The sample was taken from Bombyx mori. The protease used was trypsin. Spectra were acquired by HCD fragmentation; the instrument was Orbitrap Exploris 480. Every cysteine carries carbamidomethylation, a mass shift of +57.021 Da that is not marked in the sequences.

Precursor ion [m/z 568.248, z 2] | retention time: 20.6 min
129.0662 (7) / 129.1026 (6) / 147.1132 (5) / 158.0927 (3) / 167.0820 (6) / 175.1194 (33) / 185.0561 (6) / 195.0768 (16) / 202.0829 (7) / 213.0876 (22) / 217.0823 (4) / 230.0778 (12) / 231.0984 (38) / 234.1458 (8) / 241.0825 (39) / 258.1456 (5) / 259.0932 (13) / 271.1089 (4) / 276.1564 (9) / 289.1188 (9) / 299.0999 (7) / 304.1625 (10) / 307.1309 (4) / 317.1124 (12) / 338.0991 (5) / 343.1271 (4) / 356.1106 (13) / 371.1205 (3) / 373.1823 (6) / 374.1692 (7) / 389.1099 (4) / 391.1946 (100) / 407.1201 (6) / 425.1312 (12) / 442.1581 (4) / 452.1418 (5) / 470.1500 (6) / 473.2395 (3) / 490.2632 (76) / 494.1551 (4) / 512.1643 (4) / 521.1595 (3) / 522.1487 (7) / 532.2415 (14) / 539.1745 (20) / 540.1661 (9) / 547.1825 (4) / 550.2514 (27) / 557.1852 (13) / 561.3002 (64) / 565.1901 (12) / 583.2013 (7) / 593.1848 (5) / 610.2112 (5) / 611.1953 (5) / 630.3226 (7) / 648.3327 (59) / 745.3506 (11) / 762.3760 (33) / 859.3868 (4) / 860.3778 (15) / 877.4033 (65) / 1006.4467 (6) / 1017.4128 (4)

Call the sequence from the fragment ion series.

Neutral precursor mass: 1134.481 Da, from m/z 568.248 at charge 2+.

For the y series, read from the C-terminus and start from water plus a proton (19.018):
y1 175.1194: +156.1016 = R
y2 304.1625: +129.0431 = E
y3 391.1946: +87.0321 = S
y4 490.2632: +99.0686 = V
y5 561.3002: +71.0370 = A
y6 648.3327: +87.0325 = S
y7 762.3760: +114.0433 = N
y8 877.4033: +115.0273 = D
y9 1006.4467: +129.0434 = E
Going from the last y ion to the whole peptide (MH+): 129.04 = E

matched_peptide = EEDNSAVSER; calculated_mass = 1134.479 Da.

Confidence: 99%
Peak identities: y1 175.1194, y2 304.1625, y3 391.1946, y4 490.2632, y5 561.3002, y6 648.3327, y7 762.3760, y8 877.4033, y9 1006.4467, b2 259.0932, y1-NH3 158.0927, y3-H2O 373.1823, y3-NH3 374.1692, y4-NH3 473.2395, y6-H2O 630.3226, y7-NH3 745.3506, y8-H2O 859.3868, y8-NH3 860.3778, b2-H2O 241.0825, b3-H2O 356.1106, b4-H2O 470.1500, b5-H2O 557.1852, a2 231.0984, internal NS 202.0829, internal SE 217.0823, internal DN 230.0778, internal SAV 258.1456, internal DNS-H2O 299.0999, internal DNS 317.1124